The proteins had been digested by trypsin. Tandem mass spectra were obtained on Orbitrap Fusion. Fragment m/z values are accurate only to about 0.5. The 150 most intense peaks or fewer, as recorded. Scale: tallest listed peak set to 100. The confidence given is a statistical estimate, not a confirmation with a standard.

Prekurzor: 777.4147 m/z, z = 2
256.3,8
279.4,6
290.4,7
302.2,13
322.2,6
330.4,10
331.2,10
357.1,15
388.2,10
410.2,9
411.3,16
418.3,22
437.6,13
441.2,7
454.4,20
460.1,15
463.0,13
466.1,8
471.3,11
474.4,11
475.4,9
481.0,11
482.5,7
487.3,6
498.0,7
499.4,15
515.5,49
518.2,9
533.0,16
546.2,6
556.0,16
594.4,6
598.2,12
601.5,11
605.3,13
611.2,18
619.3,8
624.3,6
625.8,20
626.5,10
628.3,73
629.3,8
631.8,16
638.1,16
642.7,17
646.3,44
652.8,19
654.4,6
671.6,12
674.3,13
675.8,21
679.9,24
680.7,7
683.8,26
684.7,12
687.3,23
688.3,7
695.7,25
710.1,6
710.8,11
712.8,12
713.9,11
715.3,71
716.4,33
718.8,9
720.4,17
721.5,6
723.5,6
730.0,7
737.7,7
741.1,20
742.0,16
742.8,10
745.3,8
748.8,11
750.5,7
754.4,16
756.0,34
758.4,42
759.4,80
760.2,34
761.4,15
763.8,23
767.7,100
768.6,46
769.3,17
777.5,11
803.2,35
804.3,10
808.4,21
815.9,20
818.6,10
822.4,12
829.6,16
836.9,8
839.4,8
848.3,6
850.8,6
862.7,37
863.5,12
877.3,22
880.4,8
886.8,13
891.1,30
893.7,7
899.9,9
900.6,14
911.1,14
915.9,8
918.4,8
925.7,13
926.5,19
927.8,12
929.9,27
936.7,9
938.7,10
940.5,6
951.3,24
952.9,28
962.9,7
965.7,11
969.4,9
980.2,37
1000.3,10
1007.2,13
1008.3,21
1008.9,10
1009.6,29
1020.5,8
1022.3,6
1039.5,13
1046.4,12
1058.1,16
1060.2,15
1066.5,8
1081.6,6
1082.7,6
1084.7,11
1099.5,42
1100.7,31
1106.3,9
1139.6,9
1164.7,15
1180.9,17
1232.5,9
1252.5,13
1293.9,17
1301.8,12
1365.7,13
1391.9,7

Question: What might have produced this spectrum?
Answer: TSLNEFFSLPLSAK (99%)

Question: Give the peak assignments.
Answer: y6 (628.3), y7 (715.3), y5 (515.5), y8 (862.7), y7 isotope (716.4), y9 (1009.6), y4 (418.3), b8 (926.5), b6-H2O (674.3), b9 (1039.5), y12 (1365.7), b3 (302.2), b7-NH3 (822.4), y8 isotope (863.5), a4 (388.2), b7 (839.4), y6 isotope (629.3)